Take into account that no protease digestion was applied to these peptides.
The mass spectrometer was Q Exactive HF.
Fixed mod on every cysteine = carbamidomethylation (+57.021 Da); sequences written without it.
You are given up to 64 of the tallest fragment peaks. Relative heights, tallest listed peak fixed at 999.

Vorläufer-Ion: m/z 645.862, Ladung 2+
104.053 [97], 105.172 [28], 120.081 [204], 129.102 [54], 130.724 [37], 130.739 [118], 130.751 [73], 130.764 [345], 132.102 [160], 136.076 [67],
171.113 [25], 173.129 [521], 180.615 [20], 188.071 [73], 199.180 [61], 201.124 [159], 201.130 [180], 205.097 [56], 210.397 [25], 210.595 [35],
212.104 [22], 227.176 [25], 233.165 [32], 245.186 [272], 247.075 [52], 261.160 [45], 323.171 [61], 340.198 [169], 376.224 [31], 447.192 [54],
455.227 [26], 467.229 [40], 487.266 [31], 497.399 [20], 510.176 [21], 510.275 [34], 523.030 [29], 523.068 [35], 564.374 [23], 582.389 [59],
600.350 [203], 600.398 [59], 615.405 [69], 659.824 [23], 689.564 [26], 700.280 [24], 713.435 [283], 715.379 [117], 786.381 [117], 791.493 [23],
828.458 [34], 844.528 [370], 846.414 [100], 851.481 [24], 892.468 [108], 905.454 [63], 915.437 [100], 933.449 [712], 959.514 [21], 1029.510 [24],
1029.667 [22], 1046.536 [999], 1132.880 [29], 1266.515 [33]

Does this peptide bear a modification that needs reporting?
No modification to report.

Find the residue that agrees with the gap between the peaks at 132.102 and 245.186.
The gap amounts to 113.084; the matching residue is leucine or isoleucine (L/I) at residue mass 113.084.

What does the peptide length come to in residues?
The peptide is 11 residues long.

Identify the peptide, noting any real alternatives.
SLMDPNKFLLL
Confidence in the match: almost certain, 99%
Next best: none found

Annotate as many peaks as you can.
132.102 is y1 | 245.186 is y2 | 844.528 is y7 | 201.124 is b2 | 447.192 is b4 | 786.381 is b7 | 933.449 is b8 | 467.229 is b8 2+ | 1046.536 is b9 | 227.176 is y2-H2O | 915.437 is b8-H2O | 1029.510 is b9-NH3 | 173.129 is a2 | 905.454 is a8 | 212.104 is internal-PN | 233.165 is internal-FL-CO | 247.075 is internal-MD | 261.160 is internal-FL | 340.198 is internal-PNK | 455.227 is internal-DPNK | 487.266 is internal-PNKF | 600.350 is internal-PNKFL | 713.435 is internal-PNKFLL | 104.053 is immonium M | 120.081 is immonium F

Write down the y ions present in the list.
y1, y2 and y7.

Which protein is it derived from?
E3 ubiquitin-protein ligase UBR1 (UBR1, Q8IWV7), residues 700 to 710.